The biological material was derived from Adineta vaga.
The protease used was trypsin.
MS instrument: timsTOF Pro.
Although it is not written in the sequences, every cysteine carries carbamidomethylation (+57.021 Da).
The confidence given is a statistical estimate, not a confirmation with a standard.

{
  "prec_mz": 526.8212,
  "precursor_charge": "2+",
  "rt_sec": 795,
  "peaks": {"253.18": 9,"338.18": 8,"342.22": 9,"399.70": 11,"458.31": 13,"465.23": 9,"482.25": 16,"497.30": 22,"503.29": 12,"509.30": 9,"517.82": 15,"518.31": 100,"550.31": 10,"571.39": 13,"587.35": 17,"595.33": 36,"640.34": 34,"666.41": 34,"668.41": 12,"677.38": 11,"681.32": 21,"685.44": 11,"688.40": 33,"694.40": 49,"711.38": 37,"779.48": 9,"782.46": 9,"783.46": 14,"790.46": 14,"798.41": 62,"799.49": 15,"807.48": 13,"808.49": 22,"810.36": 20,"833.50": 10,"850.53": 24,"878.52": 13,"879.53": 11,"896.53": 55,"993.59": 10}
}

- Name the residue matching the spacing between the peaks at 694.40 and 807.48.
  Gap of 113.08 observed, consistent with residue mass 113.08 for leucine or isoleucine (L/I).

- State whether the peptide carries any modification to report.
  None.

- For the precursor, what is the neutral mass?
  Applying (m/z − 1.00728) × 2 yields 1051.628 Da.

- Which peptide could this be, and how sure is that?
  {"RPNNLVLAR": "99%"}

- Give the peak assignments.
  518.31 -> precursor-17^2+, 896.53 -> y8, 694.40 -> b6, 595.33 -> b5, 666.41 -> a6, 850.53 -> a8, 482.25 -> b4, 799.49 -> y7, 517.82 -> precursor-18^2+, 790.46 -> b7-17, 571.39 -> y5, 458.31 -> y4, 807.48 -> b7, 878.52 -> b8, 668.41 -> y6-17, 685.44 -> y6, 677.38 -> b6-17, 342.22 -> y3-17, 782.46 -> y7-17, 465.23 -> b4-17, 779.48 -> a7

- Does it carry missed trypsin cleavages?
  Missed cleavages: none.

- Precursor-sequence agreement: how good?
  The calculated m/z equals 526.8198; accordingly, the error equals +2.6 ppm.

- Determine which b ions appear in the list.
  b4, b5, b6, b7 and b8.

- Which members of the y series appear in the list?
  y4, y5, y6, y7 and y8.